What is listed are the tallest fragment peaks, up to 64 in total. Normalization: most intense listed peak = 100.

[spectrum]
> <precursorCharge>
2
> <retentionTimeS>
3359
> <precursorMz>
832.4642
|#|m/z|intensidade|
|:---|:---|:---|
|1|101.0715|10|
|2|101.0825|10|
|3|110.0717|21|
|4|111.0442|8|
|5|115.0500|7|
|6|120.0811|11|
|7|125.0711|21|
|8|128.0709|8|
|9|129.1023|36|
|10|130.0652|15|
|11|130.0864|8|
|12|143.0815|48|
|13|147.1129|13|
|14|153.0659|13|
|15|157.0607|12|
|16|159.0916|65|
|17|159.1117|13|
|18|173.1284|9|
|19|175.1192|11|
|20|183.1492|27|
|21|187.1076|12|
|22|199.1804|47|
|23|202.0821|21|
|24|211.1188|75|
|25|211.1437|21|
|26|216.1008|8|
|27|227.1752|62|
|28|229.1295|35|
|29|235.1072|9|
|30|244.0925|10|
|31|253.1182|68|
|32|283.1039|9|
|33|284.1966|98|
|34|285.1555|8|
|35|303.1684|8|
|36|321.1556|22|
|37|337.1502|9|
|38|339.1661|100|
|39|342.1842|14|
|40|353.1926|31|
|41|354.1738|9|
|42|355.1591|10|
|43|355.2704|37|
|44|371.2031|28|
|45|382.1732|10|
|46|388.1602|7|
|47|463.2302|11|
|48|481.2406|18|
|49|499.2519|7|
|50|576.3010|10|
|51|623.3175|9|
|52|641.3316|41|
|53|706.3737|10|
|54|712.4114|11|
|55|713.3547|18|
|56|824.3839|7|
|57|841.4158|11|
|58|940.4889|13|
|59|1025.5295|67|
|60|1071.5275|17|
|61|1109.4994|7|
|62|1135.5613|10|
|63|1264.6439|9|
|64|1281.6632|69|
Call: LLGVPIMVQHTQAEK (confidence 0.99)
Backbone bonds with an ion: 9 of 14; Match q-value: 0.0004; From protein: Caper, isoform A (Caper, Q9VM49); Location: 302-316; Organism: Drosophila melanogaster; Neutral mass: 1662.914 Da; Order not fixed by the main ion series: P5-I6, T11-E14
Peaks accounted for:
| m/z | ion |
|---|---|
| 101.0715 | imm Q |
| 110.0717 | imm H |
| 129.1023 | y1-H2O |
| 130.0864 | y1-NH3 |
| 147.1129 | y1 |
| 199.1804 | a2 |
| 227.1752 | b2 |
| 284.1966 | b3 |
| 342.1842 | int PIM |
| 576.3010 | y5 |
| 641.3316 | y11^2+ |
| 706.3737 | int PIMVQH |
| 713.3547 | y6 |
| 824.3839 | y7-NH3 |
| 841.4158 | y7 |
| 940.4889 | y8 |
| 1071.5275 | y9 |
| 1264.6439 | y11-NH3 |
| 1281.6632 | y11 |

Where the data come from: Sample origin: Drosophila melanogaster. Digestion: trypsin. The peptide ions were fragmented by HCD; the mass spectrometer was Q Exactive.